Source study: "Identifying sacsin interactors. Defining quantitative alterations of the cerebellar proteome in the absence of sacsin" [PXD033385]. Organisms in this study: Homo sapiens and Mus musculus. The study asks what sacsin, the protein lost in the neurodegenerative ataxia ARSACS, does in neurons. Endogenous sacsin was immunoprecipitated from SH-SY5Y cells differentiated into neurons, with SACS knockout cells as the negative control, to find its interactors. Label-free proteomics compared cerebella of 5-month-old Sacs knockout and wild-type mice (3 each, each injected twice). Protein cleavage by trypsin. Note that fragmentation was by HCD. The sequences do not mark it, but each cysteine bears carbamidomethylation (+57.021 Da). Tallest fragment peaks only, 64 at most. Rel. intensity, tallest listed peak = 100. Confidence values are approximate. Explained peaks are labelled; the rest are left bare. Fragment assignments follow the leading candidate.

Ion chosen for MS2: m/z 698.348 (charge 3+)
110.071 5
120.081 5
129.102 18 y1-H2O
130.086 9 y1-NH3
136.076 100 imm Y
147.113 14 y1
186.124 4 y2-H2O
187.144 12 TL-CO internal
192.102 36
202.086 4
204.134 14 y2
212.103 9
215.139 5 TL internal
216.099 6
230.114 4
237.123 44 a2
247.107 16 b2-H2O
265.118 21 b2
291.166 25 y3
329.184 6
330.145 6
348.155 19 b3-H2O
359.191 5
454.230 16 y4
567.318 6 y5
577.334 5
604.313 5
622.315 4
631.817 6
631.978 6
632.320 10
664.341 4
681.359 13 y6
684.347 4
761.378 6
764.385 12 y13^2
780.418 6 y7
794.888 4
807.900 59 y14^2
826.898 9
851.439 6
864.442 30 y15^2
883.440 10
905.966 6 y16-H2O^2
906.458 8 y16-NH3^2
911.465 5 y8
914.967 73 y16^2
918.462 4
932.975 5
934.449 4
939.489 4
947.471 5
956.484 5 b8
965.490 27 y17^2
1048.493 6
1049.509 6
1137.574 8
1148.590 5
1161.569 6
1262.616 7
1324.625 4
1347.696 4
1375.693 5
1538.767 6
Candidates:
1. YTTLSYRAPEMVNLYSGK (confidence 0.99)
Modifications: none
Elemental formula: C94H145N23O29S
Theoretical neutral mass: 2092.0299 Da
Explained intensity: 70%